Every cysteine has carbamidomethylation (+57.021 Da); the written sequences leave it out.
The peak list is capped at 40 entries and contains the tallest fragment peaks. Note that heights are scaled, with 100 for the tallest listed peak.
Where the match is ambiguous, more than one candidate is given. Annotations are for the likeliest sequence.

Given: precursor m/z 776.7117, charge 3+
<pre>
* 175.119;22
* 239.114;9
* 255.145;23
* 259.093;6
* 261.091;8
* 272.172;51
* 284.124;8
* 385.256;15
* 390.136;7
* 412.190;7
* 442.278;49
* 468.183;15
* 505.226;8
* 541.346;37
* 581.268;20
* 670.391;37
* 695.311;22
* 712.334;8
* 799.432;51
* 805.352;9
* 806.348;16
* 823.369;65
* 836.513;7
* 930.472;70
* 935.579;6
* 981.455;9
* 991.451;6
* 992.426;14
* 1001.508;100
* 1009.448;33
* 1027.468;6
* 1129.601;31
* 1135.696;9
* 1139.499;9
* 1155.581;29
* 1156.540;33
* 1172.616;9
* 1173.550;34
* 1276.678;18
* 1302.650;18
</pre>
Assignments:
y9+	1001.508
y8+	930.472
b7+	823.369
y2+	272.172
y7+	799.432
y4+	442.278
y5+	541.346
y6+	670.391
b8+	1009.448
y10-NH3+	1155.581
y2-NH3+	255.145
b6+	695.311
y1+	175.119
b5+	581.268
y11-NH3+	1302.650
b7-NH3+	806.348
b4+	468.183
y3+	385.256
b8-NH3+	992.426
b9-NH3+	1139.499
y10+	1172.616
b7-H2O+	805.352
b2+	239.114
a8+	981.455
internal ME	261.091
b8++	505.226
b7++	412.190
internal MEE	390.136
internal EE	259.093
Top candidate: HTDNLNQWFK(carb)AMEEVGLPR [0.90]
Mods: carbamylation on K10
Calculated monoisotopic mass: 2327.1117 Da
Mass error: +0.7 ppm
Share of listed intensity explained: 82%
Stretches of unproven order: H1-T2, D3-N4

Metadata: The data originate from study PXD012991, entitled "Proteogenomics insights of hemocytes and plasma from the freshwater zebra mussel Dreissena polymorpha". Sample organism: Dreissena polymorpha. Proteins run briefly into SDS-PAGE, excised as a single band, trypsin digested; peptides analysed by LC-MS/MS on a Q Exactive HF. The digesting enzyme was trypsin.